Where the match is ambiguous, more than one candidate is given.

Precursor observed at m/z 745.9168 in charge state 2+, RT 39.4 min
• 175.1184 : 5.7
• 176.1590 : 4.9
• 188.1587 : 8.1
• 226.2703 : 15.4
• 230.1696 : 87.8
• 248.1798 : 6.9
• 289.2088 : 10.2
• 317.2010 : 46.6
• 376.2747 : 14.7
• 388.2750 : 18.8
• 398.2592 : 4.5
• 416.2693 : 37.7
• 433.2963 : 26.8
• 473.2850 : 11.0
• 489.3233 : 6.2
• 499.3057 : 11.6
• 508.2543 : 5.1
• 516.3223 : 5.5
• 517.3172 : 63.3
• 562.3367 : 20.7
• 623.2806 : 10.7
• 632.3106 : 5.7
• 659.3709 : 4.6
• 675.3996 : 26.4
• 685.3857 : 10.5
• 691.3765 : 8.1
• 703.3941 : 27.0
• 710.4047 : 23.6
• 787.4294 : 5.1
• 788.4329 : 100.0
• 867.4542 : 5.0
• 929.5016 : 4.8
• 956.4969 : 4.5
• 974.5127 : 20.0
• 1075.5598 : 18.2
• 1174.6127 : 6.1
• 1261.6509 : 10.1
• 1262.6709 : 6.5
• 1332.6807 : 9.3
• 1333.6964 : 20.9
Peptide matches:
* (tmt)-SVTWPEEGK(tmt) - 99%
Chemical formula: C62[13C]8H109N13[15N]2O20
Theoretical neutral mass: 1489.8182 Da
Error: +0.5 ppm
Intensity explained: 76%
Observed mass: 1489.819 Da
Order not fixed by the main ion series: none
Fragment annotation: {"230.17": "tag ion", "289.21": "a1", "317.20": "b1", "376.27": "y1", "388.28": "a2", "398.26": "b2-H2O", "416.27": "b2", "433.30": "y2", "489.32": "a3", "499.31": "b3-H2O", "517.32": "b3", "562.34": "y3", "675.40": "a4", "685.39": "b4-H2O", "691.38": "y4", "703.39": "b4", "788.43": "y5", "956.50": "y6-H2O", "974.51": "y6", "1075.56": "y7"}

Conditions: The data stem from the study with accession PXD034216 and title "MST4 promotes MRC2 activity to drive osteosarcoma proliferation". This one is from Homo sapiens. The sample: strain: SaOS-2; material: osteosarcoma cells; tmt mix: MST4 overexpression and empty vector control, three replicates each. Peptides were generated by digestion with trypsin. Mass spectrometer: Orbitrap Fusion. Fragmentation method: HCD.